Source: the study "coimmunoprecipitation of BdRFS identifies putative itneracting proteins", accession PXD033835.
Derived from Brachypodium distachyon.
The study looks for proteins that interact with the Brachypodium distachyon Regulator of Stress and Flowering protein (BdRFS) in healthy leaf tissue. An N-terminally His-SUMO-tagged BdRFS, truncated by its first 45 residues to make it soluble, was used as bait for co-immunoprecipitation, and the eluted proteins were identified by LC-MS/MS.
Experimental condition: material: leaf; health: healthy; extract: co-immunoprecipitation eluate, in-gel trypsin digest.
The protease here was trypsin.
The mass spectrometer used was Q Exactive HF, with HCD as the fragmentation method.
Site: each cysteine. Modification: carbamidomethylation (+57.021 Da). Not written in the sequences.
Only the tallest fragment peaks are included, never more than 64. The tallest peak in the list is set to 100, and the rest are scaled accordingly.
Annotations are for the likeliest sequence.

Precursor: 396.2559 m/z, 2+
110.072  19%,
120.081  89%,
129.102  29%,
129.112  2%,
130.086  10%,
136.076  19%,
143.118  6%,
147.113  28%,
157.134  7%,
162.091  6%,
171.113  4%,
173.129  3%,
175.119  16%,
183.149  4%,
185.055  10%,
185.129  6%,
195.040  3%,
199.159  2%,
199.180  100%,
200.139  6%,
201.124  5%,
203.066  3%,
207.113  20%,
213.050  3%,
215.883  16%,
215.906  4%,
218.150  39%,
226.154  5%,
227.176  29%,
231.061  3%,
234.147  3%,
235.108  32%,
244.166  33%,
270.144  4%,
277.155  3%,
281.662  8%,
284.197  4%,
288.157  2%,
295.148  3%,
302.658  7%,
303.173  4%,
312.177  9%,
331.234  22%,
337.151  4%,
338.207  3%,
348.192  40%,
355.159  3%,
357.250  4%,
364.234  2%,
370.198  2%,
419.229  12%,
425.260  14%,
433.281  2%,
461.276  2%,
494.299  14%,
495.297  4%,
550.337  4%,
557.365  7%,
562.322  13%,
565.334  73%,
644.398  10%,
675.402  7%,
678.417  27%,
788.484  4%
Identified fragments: y1 +K = 147.11 | y2 +A = 218.15 | y3 +L = 331.23 | y4 +Y = 494.30 | y5 +A = 565.33 | y6 +L = 678.42 | b2 +LL = 227.18 | b4 +AY = 461.28 | y1-18 = 129.10 | y1-17 = 130.09 | y2-18 = 200.14 | y2-17 = 201.12 | a2 = 199.18 | a4 = 433.28 | int. LA-28 = 157.13 | int. LA = 185.13 | int. AY-28 = 207.11 | int. AY = 235.11 | int. YL = 277.16 | int. LAY = 348.19 | int. AYLA = 419.23 | imm Y = 136.08
Candidate peptides:
* LLAYLAK (99%)
Modifications: none; Share of listed intensity explained: 60%; Backbone bonds with an ion: 6 of 6; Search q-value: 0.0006; Measured neutral mass: 790.497 Da